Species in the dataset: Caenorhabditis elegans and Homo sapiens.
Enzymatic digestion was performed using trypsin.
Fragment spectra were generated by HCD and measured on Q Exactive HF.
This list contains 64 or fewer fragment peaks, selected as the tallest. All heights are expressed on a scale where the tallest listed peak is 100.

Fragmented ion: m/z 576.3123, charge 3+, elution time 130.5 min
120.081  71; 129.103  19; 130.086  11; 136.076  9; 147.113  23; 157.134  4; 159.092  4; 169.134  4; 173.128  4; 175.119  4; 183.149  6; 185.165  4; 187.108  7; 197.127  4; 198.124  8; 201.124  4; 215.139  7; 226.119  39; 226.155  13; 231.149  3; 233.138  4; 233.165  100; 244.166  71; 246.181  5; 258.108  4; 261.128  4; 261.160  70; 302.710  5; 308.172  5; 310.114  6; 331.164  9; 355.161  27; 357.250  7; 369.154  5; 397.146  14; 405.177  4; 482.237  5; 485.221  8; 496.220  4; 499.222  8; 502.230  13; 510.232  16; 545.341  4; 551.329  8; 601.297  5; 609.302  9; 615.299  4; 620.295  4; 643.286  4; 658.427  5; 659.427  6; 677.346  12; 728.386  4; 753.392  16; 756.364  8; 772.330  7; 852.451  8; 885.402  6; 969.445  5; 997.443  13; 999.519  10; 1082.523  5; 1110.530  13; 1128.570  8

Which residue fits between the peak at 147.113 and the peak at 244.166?
It works out to 97.053, which fits proline (P) (residue mass 97.053).

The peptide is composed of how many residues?
Its length is 15 residues.

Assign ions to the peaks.
imm(F) at 120.081 | y1-H2O at 129.103 | y1-NH3 at 130.086 | y1 at 147.113 | int VS at 187.108 | int PQ-CO at 198.124 | int PQ at 226.119 | y2-H2O at 226.155 | a2 at 233.165 | y2 at 244.166 | int QE at 258.108 | b2 at 261.160 | int GHI at 308.172 | int DGH at 310.114 | int PQE at 355.161 | y3 at 357.250 | int SDGH at 397.146 | int QEF at 405.177 | int PQEF at 502.230 | y5 at 551.329 | int PQEFV at 601.297 | y11-NH3^2+ at 620.295 | y12^2+ at 677.346 | y7 at 753.392 | y8 at 852.451 | y9 at 999.519 | y10 at 1128.570

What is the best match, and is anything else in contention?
{"IFIPQEFVSDGHIPK": "firm, 99%"}

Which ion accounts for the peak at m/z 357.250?
For m/z 357.250, the assignment is y3: the last 3 residues (IPK), charge 1+.